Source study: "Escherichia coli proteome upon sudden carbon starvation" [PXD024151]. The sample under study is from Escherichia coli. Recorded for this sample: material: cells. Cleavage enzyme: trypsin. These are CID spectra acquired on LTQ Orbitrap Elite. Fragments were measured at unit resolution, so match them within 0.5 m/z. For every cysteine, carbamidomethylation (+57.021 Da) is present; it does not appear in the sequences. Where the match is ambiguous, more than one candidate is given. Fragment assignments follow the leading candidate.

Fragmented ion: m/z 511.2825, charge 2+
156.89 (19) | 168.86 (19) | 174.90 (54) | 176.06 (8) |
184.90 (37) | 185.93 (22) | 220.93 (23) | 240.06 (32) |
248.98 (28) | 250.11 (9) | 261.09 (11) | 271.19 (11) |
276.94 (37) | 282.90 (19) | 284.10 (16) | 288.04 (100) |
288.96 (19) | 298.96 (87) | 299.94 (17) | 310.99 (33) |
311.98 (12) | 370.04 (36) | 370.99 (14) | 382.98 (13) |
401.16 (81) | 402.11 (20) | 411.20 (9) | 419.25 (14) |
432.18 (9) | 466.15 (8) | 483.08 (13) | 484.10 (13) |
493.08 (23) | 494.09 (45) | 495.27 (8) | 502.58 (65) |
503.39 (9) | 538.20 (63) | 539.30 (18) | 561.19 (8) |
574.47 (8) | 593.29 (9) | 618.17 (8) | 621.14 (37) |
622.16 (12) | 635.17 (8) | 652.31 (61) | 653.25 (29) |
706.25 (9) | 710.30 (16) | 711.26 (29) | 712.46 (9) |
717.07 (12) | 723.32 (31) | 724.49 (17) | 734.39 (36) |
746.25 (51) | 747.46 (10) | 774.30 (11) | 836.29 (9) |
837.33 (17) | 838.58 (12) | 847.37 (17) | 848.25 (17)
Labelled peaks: y(1) +R (174.90); y(2) +I (288.04); y(3) +I (401.16); y(4) +H (538.20); y(5) +N (652.31); y(6) +A (723.32); y(7) +N (837.33); y(7)++ (419.25); b(2) +(fo)-GV (184.90); b(3) +N (298.96); b(4) +A (370.04); b(5) +N (484.10); b(6) +H (621.14); b(6)++ (310.99); b(8) +II (847.37); b(5)-H2O (466.15); a(2) (156.89); y(6)-NH3 or a(7) (706.25); y(3) M+1 (402.11); y(4) M+1 (539.30); b(6) M+1 (622.16); y(5) M+1 (653.25); y(6) M+1 (724.49)
Assignment: (fo)-GVNANHIIR
Estimated probability: 0.90
Could also be: nothing close
Mods: formylation on the N-terminus
Formula: C43H72N16O13
Explained intensity: 52%
Backbone bonds with an ion: 7 of 8
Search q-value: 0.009
Protein match: Glycerol kinase (glpK, P0A6F4)
Protein positions: 371-379
Protein's organism: Escherichia coli
Precursor neutral mass: 1020.550 Da
Order taken from the database: G1-V2